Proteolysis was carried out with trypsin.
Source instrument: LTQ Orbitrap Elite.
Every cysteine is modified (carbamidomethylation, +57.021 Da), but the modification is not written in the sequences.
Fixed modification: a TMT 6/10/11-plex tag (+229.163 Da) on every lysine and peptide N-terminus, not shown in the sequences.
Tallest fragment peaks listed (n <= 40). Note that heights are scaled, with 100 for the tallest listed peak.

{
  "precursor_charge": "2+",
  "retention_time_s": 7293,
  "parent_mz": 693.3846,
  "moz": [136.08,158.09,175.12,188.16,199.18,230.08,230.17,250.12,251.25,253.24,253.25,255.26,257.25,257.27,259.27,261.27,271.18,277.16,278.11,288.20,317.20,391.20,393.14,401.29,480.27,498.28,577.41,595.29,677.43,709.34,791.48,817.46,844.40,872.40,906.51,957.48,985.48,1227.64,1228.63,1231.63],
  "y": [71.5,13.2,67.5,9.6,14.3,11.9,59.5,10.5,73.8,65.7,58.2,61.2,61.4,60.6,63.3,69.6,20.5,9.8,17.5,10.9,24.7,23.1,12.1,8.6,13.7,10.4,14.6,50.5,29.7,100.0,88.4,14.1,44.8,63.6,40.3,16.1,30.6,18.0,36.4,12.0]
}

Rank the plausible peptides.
{"SYN[Deamidated]NYLIIR": 0.99}

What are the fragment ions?
136.08 (Imm-Y); 158.09 (y1-NH3); 175.12 (y1); 230.08 (int(N[Deamidated]N)); 230.17 (cleaved tag); 250.12 (int(NY-CO)); 271.18 (y2-NH3); 277.16 (int(YL)); 278.11 (int(NY)); 288.20 (y2); 317.20 (b1); 391.20 (int(NYL)); 393.14 (int(YN[Deamidated]N)); 401.29 (y3); 480.27 (b2); 595.29 (b3); 677.43 (y5); 709.34 (b4); 791.48 (y6); 844.40 (a5); 872.40 (b5); 906.51 (y7); 957.48 (a6); 985.48 (b6)

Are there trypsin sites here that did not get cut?
No missed cleavages.

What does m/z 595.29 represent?
m/z 595.29 is identified as b3, representing the first 3 residues (SYN), charge 1+.

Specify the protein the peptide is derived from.
CSMD (MGAL_10B076815, A0A8B6GEX6), residues 252 to 260.